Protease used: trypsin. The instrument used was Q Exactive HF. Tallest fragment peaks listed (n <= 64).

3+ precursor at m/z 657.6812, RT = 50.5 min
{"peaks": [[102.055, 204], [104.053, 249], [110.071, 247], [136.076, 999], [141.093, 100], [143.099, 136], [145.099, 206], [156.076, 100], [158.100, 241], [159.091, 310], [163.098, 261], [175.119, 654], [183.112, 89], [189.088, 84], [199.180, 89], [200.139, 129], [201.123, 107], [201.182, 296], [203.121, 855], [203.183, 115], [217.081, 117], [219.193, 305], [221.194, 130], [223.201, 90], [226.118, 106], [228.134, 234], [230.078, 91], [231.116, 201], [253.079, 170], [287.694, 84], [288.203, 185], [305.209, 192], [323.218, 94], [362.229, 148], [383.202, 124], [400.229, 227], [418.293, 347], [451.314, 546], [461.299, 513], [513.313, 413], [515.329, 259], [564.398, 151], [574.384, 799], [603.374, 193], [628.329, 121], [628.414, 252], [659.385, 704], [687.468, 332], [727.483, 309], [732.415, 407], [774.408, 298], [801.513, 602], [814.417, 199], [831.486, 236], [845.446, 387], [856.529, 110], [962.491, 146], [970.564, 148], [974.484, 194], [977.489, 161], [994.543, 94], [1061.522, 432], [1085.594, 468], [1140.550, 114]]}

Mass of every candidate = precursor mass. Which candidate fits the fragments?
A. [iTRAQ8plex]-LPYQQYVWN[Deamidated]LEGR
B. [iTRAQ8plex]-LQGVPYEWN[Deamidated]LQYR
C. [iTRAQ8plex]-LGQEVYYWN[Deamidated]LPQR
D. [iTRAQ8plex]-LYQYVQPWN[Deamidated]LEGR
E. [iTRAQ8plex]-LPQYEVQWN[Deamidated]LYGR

C, which is [iTRAQ8plex]-LGQEVYYWN[Deamidated]LPQR.

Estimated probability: 0.99
Peak labels: 102.055 = imm. E | 136.076 = imm. Y | 159.091 = imm. W | 175.119 = y1 | 383.202 = y3-NH3 | 400.229 = y3 | 418.293 = b1 | 513.313 = y4 | 603.374 = b3 | 732.415 = b4 | 814.417 = y6 | 831.486 = b5 | 977.489 = y7 | 994.543 = b6 | 1140.550 = y8